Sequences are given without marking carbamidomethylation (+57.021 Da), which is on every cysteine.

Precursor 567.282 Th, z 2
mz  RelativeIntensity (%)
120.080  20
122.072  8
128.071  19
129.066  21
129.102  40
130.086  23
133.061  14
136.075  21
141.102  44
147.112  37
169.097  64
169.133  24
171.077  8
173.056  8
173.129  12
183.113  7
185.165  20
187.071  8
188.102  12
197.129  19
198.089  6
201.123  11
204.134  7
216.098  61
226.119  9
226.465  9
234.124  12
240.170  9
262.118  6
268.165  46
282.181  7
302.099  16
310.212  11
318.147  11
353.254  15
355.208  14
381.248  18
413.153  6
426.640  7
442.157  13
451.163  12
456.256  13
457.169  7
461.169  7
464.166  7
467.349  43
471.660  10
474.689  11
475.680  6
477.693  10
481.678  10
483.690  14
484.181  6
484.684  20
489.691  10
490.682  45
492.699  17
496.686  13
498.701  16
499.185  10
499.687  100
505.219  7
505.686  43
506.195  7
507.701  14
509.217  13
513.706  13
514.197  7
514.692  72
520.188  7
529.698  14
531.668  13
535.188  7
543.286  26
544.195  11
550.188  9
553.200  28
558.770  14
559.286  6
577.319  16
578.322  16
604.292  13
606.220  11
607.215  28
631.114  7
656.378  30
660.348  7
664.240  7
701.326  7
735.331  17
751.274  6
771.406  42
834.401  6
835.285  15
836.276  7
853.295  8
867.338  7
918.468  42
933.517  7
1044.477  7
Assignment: TNFDLSTHAK - 99%
Mods: none
Chemical formula: C49H76N14O17
Calculated monoisotopic mass: 1132.5513 Da
Share of listed intensity explained: 23%
Bonds covered: 7 of 9
Precursor neutral mass: 1132.549 Da
Peaks accounted for: [(147.112, "y1"), (355.208, "y3"), (456.256, "y4"), (543.286, "y5"), (656.378, "y6"), (771.406, "y7"), (918.468, "y8"), (216.098, "b2"), (129.102, "y1-18"), (130.086, "y1-17"), (201.123, "y2-17"), (198.089, "b2-18"), (461.169, "b4-17"), (188.102, "a2"), (558.770, "p-17^2"), (120.080, "imm. F")]

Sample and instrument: Conditions of this sample: organism: Mycobacterium smegmatis; material: cell lysate immunoprecipitate; treatment: anti-FLAG pull-down; time: 12 h growth. Enzyme: trypsin. How were the spectra acquired? On orbitrap, using HCD.